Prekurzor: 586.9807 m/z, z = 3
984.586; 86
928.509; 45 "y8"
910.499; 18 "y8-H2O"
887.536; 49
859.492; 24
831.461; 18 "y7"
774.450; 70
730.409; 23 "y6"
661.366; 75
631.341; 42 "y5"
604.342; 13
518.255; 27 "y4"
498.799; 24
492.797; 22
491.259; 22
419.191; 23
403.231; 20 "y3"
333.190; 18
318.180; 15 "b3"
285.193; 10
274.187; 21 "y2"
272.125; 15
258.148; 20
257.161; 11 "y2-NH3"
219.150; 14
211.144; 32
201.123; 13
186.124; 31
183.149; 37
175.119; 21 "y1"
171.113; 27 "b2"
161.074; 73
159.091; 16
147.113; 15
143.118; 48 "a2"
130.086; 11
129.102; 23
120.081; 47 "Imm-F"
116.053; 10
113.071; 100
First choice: AVFVDLE(cam)PTVIDEVR (doubtful); alternatively AVFVD(cam)LEPTVIDEVR (doubtful)
The site of the modification is ambiguous.
Precursor neutral mass: 1757.920 Da

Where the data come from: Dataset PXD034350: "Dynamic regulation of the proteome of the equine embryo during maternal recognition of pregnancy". Material from Equus caballus was analysed. The sample: material: embryo (conceptus). The protease used was trypsin. Spectra from Q Exactive HF, fragmentation method HCD.